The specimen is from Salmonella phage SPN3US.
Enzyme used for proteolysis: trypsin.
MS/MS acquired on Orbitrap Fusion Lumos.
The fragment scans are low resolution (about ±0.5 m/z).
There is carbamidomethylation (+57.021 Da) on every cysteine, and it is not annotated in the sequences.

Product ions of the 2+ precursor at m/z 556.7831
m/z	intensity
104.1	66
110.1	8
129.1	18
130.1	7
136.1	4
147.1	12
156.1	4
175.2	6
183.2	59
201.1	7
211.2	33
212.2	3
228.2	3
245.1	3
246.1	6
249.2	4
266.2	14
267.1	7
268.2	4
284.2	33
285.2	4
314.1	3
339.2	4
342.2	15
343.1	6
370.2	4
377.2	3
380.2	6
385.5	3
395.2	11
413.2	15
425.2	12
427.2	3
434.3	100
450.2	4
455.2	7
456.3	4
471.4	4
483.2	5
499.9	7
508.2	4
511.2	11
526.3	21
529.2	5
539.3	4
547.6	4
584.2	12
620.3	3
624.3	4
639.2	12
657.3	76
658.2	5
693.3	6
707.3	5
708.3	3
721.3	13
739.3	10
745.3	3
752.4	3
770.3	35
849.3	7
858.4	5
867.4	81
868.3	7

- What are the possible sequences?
  GGMPIMIEHK [confident, 99%]

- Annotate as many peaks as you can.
  147.1 (y1), 284.2 (y2), 413.2 (y3), 526.3 (y4), 657.3 (y5), 770.3 (y6), 867.4 (y7), 434.3 (y7^2), 246.1 (b3), 343.1 (b4), 129.1 (y1-H2O), 266.2 (y2-H2O), 395.2 (y3-H2O), 508.2 (y4-H2O), 639.2 (y5-H2O), 752.4 (y6-H2O), 849.3 (y7-H2O), 425.2 (y7-H2O^2), 104.1 (immonium M), 110.1 (immonium H), 658.2 (y5 isotope), 868.3 (y7 isotope)

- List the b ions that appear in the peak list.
  b3 and b4.

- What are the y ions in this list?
  y1, y2, y3, y4, y5, y6 and y7.

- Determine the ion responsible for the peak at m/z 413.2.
  m/z 413.2, ion y3, the last 3 residues (EHK), charge 1+.